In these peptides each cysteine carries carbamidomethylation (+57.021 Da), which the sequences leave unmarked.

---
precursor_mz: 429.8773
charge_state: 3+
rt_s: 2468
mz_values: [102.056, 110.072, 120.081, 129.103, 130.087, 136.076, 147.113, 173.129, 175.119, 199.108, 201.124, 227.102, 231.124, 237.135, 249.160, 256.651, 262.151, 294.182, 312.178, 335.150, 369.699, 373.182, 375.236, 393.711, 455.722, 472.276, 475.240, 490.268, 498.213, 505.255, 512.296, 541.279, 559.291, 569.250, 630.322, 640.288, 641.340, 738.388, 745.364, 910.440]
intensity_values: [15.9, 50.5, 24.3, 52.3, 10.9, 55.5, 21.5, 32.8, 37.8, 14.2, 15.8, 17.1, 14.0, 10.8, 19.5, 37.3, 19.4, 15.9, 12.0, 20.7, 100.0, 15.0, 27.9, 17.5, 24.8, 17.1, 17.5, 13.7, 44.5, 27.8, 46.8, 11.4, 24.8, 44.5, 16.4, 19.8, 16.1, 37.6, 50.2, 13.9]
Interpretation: EATKFAAAYCR (confident, 99%)
Mods: only the fixed ones
Chemical formula: C56H86N16O17S
Calculated mass: 1286.6078 Da
Precursor error: +1.8 ppm
Intensity explained: 28%
Cleavages seen: 5 of 10
Protein match: Pyruvate dehydrogenase E1 component subunit alpha, somatic form, mitochondrial (Pdha1, P35486)
Residues: 264-274
Species: Mus musculus
Neutral mass: 1286.610 Da
Assigned peaks: imm Y at 136.076, y(3) at 498.213, y(4) at 569.250, y(1) at 175.119, b(5)-18 at 559.291, imm F at 120.081, y(2) at 335.150, y(5) at 640.288, b(6)-18 at 630.322, a(1) at 102.056
Likely interfering peptide: LKHVESIGDPEHISR, charge 4, m/z 429.98; its peaks: y(2) at 262.151, y(3) at 375.236, y(4) at 512.296, y(5) at 641.340, y(6) at 738.388, y(8) at 910.440

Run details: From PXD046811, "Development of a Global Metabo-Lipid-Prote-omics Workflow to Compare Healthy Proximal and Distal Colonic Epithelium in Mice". Source species: Mus musculus. Conditions of this sample: genotype: wild type; health: healthy. Enzyme used for proteolysis: trypsin. The measurements used Q Exactive HF-X as the mass spectrometer and HCD for fragmentation.